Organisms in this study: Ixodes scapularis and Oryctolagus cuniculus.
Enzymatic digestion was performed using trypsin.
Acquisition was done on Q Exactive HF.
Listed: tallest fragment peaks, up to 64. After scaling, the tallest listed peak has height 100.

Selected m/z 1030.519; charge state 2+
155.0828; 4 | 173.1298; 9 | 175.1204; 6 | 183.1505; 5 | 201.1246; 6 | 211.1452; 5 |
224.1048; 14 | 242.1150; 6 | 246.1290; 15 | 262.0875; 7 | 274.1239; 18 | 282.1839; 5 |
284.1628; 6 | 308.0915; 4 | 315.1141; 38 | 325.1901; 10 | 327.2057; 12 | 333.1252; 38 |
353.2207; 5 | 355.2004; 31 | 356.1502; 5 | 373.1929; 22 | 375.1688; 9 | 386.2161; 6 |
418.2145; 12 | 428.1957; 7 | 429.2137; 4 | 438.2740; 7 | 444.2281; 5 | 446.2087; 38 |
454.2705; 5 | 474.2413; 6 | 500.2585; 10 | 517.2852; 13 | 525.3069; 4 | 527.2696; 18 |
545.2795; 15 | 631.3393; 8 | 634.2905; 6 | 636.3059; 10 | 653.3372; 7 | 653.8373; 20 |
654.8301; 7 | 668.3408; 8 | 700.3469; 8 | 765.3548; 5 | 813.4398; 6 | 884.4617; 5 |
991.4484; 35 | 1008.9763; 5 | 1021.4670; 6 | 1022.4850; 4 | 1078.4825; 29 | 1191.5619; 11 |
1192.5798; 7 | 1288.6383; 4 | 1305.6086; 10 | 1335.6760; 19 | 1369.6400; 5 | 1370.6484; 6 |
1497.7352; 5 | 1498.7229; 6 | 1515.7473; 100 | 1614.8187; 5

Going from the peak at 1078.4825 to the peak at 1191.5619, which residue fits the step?
A difference of 113.0794 is observed; it matches leucine or isoleucine (L/I), residue mass 113.0841.

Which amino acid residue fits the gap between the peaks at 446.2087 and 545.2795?
Difference 99.0708, in line with valine (V) (residue mass 99.0684).

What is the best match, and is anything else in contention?
#1 ATC[Carbamidomethyl]LVPLNLSPEESAAMEK (90%)

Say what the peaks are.
1515.7473: y14
315.1141: b3-H2O
333.1252: b3
446.2087: b4
991.4484: y9
1078.4825: y10
373.1929: internal C[Carbamidomethyl]LV
527.2696: b5-H2O
274.1239: internal C[Carbamidomethyl]L
545.2795: b5
246.1290: internal C[Carbamidomethyl]L-CO
517.2852: a5
418.2145: a4
1191.5619: y11
1305.6086: y12
325.1901: internal PLN
636.3059: y6
173.1298: internal LS-CO
262.0875: internal TC[Carbamidomethyl]
428.1957: b4-H2O
438.2740: internal PLNL
201.1246: internal LS
474.2413: internal TC[Carbamidomethyl]LV
1498.7229: y14-NH3
211.1452: internal PL
765.3548: y7
183.1505: internal PL-CO
1614.8187: y15
356.1502: internal PEE
1497.7352: y14-H2O
525.3069: internal PLNLS
155.0828: b2-H2O

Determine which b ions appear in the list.
b3, b4 and b5.

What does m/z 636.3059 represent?
The peak at m/z 636.3059 comes from y6, that is, the last 6 residues (SAAMEK), charge 1+.

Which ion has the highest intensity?
The peak at m/z 1515.7473 is the ion y14, which here means the last 14 residues (PLNLSPEESAAMEK), charge 1+.